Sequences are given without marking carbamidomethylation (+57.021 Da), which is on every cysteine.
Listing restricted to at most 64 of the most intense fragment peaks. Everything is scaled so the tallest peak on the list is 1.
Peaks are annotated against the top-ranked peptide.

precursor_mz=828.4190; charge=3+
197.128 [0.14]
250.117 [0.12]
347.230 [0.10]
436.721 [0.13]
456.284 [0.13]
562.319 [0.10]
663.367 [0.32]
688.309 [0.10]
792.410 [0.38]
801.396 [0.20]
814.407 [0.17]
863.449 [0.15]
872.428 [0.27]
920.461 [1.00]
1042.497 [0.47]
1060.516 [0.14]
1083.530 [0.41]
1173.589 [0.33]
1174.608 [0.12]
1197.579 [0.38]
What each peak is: 347.23 is y3, 562.32 is y5, 663.37 is y6, 792.41 is y7, 863.45 is y8, 920.46 is y9, 1083.53 is y10, 1197.58 is y11, 688.31 is b5, 801.40 is b6, 872.43 is b7, 436.72 is b7²⁺, 1060.52 is b9, 1173.59 is b10, 1042.50 is b9-H2O
Top candidate: [Acetyl]-KNQM[Oxidation]QIASTLLNYGAETNTVTK
Estimated confidence: 90%
Modified residues: acetylation on the N-terminus and oxidation on M4
Monoisotopic mass: 2482.2374 Da
Mass error: -0.9 ppm
Matched intensity: 87%
Source protein: Ankyrin-2 (Ank2, Q8C8R3)
Protein's organism: Mus musculus
Observed mass: 2482.235 Da

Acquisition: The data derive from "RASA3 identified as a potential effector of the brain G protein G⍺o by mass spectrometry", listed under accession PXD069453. This one is from Mus musculus. Whole brain lysate pretreated with GDP or GTPγS; anti-Gαo or control IgG crosslinked-bead IP; short SDS-PAGE gel plug, in-gel trypsin digestion; nanoACQUITY UPLC C18, Q Exactive Plus DDA HCD. Experimental condition: material: whole brain lysate immunoprecipitate; treatment: control IgG IP; extract: gel plug in-gel tryptic digest. The protease used was trypsin. MS used: Q Exactive Plus.